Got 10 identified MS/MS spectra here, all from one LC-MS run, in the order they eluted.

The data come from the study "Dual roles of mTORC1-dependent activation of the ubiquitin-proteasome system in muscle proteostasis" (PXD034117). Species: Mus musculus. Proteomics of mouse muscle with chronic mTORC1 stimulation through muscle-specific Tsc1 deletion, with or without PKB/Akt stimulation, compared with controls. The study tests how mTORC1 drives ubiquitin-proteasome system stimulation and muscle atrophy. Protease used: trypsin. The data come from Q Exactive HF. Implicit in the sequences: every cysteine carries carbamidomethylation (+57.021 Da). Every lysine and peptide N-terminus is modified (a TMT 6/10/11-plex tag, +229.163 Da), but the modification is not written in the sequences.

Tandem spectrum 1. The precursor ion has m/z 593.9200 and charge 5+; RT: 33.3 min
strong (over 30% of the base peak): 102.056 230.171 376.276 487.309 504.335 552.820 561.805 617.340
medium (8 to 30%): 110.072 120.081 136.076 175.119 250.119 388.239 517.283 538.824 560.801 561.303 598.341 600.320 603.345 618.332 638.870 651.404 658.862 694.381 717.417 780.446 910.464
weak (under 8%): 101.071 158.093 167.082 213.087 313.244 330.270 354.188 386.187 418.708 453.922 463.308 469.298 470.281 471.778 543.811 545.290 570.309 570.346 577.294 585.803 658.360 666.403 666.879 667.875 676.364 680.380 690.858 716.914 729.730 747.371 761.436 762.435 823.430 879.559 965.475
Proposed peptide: SAETEKEM[Oxidation]ATM[Oxidation]KEEFQK
Assignment confidence: almost certain, 99%
Calculated mass: 2964.5596 Da
Order taken from the database: S1-A2, A9-E13
Ion assignments: 101.071 Q immonium, 102.056 E immonium, 120.081 F immonium, 230.171 whole tag, 376.276 y1, 388.239 b2, 487.309 y2-NH3, 504.335 y2, 517.283 b3, 543.811 b6-H2O++, 552.820 b6++, 600.320 b4-H2O, 617.340 b7++, 618.332 b4, 651.404 y3, 690.858 b8++, 747.371 b5, 762.435 y4-H2O, 780.446 y4

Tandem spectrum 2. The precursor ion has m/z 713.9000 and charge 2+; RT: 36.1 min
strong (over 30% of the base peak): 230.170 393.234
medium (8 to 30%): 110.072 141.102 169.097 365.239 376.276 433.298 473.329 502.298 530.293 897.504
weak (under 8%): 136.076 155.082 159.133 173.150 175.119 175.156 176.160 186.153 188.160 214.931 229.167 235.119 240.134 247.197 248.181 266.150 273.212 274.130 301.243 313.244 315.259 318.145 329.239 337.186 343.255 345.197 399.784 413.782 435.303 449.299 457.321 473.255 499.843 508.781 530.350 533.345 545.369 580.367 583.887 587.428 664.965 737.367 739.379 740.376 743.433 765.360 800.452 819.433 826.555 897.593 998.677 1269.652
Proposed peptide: YHPGYFGK
Assignment confidence: almost certain, 99%
Calculated mass: 1425.7811 Da
Order taken from the database: none
Ion assignments: 110.072 H immonium, 136.076 Y immonium, 230.170 whole tag, 318.145 int(PGY), 365.239 a1, 376.276 y1, 393.234 b1, 433.298 y2, 502.298 a2, 530.293 b2, 580.367 y3, 743.433 y4, 800.452 y5, 897.504 y6

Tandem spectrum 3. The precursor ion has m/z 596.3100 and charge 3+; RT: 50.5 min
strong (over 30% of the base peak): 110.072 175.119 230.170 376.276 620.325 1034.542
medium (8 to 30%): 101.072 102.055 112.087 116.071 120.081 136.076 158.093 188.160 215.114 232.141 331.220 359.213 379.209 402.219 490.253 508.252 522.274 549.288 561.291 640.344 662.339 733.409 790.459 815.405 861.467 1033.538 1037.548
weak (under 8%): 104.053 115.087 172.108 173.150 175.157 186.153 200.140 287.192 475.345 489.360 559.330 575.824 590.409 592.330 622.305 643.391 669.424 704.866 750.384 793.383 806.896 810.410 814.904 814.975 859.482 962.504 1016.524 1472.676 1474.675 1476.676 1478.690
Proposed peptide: EMATMKEEFGR
Assignment confidence: highly likely, 90%
Calculated mass: 1785.9159 Da
Order taken from the database: none
Ion assignments: 102.055 E immonium, 104.053 M immonium, 112.087 R-NH3 immonium, 120.081 F immonium, 158.093 y1-NH3, 175.119 y1, 215.114 y2-NH3, 230.170 whole tag, 232.141 y2, 331.220 a1, 359.213 b1, 379.209 y3, 490.253 b2, 508.252 y4, 561.291 b3, 575.824 b6++, 640.344 b7++, 662.339 b4, 704.866 b8++, 793.383 b5

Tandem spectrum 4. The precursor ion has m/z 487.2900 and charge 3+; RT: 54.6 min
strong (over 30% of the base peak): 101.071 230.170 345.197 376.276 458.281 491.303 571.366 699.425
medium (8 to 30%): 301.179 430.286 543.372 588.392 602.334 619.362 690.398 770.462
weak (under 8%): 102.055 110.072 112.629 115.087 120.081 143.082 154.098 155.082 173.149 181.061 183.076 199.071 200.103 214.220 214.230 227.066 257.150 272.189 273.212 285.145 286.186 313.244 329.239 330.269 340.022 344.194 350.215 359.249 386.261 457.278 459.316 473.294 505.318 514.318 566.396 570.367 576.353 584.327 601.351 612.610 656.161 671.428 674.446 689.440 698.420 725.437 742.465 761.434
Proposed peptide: DLLQAAQDK
Assignment confidence: almost certain, 99%
Calculated mass: 1458.8448 Da
Order taken from the database: none
Ion assignments: 101.071 Q immonium, 115.087 int(AA-CO), 143.082 int(AA), 200.103 int(QA), 230.170 whole tag, 301.179 y3-H2O++, 345.197 b1, 359.249 y1-NH3, 376.276 y1, 430.286 a2, 458.281 b2, 473.294 y2-H2O, 491.303 y2, 543.372 a3, 571.366 b3, 601.351 y3-H2O, 602.334 y3-NH3, 619.362 y3, 671.428 a4, 690.398 y4, 699.425 b4, 742.465 a5, 761.434 y5, 770.462 b5

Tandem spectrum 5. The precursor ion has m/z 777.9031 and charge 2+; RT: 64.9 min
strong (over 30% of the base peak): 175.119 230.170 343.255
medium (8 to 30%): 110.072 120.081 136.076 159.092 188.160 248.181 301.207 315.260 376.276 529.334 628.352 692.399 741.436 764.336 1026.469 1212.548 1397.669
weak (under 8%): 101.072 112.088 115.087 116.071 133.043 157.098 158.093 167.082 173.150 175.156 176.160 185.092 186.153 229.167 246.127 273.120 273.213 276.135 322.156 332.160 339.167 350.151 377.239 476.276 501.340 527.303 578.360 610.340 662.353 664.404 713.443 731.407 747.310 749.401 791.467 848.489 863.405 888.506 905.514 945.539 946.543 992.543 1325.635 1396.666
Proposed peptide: LWYVGGSCLDR
Assignment confidence: almost certain, 99%
Calculated mass: 1553.7863 Da
Order taken from the database: C8-D10
Ion assignments: 112.088 R-NH3 immonium, 133.043 C(cam) immonium, 136.076 Y immonium, 158.093 y1-NH3, 159.092 W immonium, 175.119 y1, 230.170 whole tag, 273.120 y2-NH3, 315.260 a1, 343.255 b1, 501.340 a2, 529.334 b2, 664.404 a3, 692.399 b3, 747.310 y7-NH3, 764.336 y7, 791.467 b4, 848.489 b5, 863.405 y8, 905.514 b6, 992.543 b7, 1026.469 y9, 1212.548 y10

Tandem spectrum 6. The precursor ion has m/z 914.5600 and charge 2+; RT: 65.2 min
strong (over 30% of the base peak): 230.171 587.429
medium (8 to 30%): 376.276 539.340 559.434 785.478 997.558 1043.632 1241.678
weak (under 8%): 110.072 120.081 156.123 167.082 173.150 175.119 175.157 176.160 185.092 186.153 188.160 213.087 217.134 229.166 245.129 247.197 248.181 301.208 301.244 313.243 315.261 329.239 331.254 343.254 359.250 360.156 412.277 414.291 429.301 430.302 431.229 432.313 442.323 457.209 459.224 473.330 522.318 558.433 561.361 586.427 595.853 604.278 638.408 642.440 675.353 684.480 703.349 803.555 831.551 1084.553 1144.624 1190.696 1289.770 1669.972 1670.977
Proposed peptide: KPFPDFVYK
Assignment confidence: almost certain, 99%
Calculated mass: 1827.0903 Da
Order taken from the database: P4-D5
Ion assignments: 120.081 F immonium, 185.092 int(PD-CO), 213.087 int(PD), 217.134 int(PF-CO), 230.171 whole tag, 245.129 int(PF), 359.250 y1-NH3, 360.156 int(FPD), 376.276 y1, 457.209 int(PFPD), 459.224 int(PDFV), 522.318 b5++, 539.340 y2, 559.434 a1, 587.429 b1, 595.853 b6++, 604.278 int(PFPDF), 638.408 y3, 684.480 b2, 703.349 int(PFPDFV), 785.478 y4, 803.555 a3, 831.551 b3, 997.558 y6, 1043.632 b5, 1144.624 y7, 1190.696 b6, 1241.678 y8, 1289.770 b7

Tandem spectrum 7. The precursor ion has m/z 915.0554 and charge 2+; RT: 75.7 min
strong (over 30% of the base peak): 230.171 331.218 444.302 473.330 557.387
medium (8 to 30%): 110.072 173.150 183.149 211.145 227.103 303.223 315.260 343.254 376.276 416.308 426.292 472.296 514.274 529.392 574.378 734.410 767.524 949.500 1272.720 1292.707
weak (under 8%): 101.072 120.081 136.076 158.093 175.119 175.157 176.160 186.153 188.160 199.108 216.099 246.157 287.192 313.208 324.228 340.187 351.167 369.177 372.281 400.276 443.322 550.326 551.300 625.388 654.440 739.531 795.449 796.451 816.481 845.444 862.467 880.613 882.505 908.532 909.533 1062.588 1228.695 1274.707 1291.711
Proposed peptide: TIIPLISQCTPK
Assignment confidence: almost certain, 99%
Calculated mass: 1828.0898 Da
Order taken from the database: none
Ion assignments: 101.072 Q immonium, 183.149 int(IP-CO), 199.108 int(TP), 211.145 int(IP), 216.099 int(SQ), 230.171 whole tag, 303.223 a1, 324.228 int(IIP), 331.218 b1, 376.276 y1, 416.308 a2, 426.292 b2-H2O, 444.302 b2, 473.330 y2, 529.392 a3, 557.387 b3, 574.378 y3, 654.440 b4, 734.410 y4, 739.531 a5, 767.524 b5, 845.444 y5-NH3, 862.467 y5, 880.613 b6, 949.500 y6, 1062.588 y7, 1272.720 y9

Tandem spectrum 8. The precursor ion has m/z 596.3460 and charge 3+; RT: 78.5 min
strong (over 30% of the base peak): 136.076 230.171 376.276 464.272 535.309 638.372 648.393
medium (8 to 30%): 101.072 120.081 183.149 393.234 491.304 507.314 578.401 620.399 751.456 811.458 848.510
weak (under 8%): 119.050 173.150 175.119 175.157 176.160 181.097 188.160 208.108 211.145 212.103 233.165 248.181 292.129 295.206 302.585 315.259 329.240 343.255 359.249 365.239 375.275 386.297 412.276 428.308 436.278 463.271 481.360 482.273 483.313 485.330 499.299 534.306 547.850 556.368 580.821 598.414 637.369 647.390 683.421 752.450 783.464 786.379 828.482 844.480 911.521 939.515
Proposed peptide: YAALYQPLFDK
Assignment confidence: almost certain, 99%
Calculated mass: 1786.0071 Da
Order taken from the database: none
Ion assignments: 101.072 Q immonium, 120.081 F immonium, 136.076 Y immonium, 183.149 int(PL-CO), 211.145 int(PL), 230.171 whole tag, 292.129 int(YQ), 359.249 y1-NH3, 365.239 a1, 376.276 y1, 393.234 b1, 436.278 a2, 464.272 b2, 491.304 y2, 507.314 a3, 535.309 b3, 620.399 a4, 638.372 y3, 648.393 b4, 751.456 y4, 783.464 a5, 811.458 b5, 848.510 y5, 911.521 a6, 939.515 b6

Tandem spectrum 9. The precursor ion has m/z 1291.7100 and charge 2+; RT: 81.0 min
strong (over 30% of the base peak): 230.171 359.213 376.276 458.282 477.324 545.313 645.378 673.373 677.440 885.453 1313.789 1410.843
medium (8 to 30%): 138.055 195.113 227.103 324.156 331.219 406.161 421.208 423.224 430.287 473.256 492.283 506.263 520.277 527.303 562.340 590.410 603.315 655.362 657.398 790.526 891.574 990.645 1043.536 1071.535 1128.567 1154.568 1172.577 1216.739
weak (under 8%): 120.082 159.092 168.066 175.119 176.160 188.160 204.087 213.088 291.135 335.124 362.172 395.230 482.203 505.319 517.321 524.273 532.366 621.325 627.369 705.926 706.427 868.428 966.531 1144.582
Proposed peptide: EVSQPDWTPPPEVTLSLTK
Assignment confidence: almost certain, 99%
Calculated mass: 2581.4045 Da
Order taken from the database: P5-D6, P11-E12
Ion assignments: 159.092 W immonium, 195.113 int(PP), 213.088 int(PD), 227.103 int(PE), 230.171 whole tag, 324.156 int(PPE), 331.219 a1, 359.213 b1, 376.276 y1, 421.208 int(PPPE), 423.224 int(PPEV), 430.287 a2, 458.282 b2, 477.324 y2, 517.321 a3, 520.277 int(PPPEV), 524.273 int(PPEVT), 527.303 b3-H2O, 545.313 b3, 590.410 y3, 621.325 int(PPPEVT), 645.378 a4, 655.362 b4-H2O, 657.398 y10++, 673.373 b4, 677.440 y4, 705.926 y11++, 706.427 y11++ isotope, 790.526 y5, 868.428 b6-NH3, 885.453 b6, 891.574 y6, 990.645 y7, 1043.536 a7, 1071.535 b7, 1144.582 a8, 1154.568 b8-H2O, 1172.577 b8, 1216.739 y9, 1313.789 y10, 1410.843 y11

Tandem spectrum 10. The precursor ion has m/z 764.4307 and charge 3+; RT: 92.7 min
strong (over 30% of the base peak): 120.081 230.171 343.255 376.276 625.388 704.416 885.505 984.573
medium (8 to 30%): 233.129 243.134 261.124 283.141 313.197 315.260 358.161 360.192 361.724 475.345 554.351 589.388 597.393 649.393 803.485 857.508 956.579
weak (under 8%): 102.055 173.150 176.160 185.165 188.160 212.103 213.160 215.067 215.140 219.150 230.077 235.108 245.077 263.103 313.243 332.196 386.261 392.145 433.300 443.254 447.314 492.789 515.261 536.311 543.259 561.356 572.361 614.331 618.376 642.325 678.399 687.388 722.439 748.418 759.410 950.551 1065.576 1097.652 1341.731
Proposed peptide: IPNAPYVLEDFVDNVK
Assignment confidence: almost certain, 99%
Calculated mass: 2290.2615 Da
Order taken from the database: P2-N3
Ion assignments: 102.055 E immonium, 120.081 F immonium, 185.165 int(VL-CO), 212.103 int(PN), 213.160 int(VL), 215.140 int(LE-CO), 230.077 int(DN), 230.171 whole tag, 233.129 int(PY-CO), 235.108 int(DF-CO), 243.134 int(LE), 245.077 int(ED), 261.124 int(PY), 263.103 int(DF), 283.141 int(PNA), 315.260 a1, 343.255 b1, 358.161 int(LED), 360.192 int(PYV), 376.276 y1, 392.145 int(EDF), 475.345 y2, 543.259 int(PNAPY), 554.351 b3, 572.361 y3-NH3, 589.388 y3, 597.393 a4, 625.388 b4, 642.325 int(PNAPYV), 687.388 y4-NH3, 704.416 y4, 722.439 b5, 803.485 y5, 857.508 a6, 885.505 b6, 950.551 y6, 956.579 a7, 984.573 b7, 1065.576 y7, 1097.652 b8, 1341.731 b10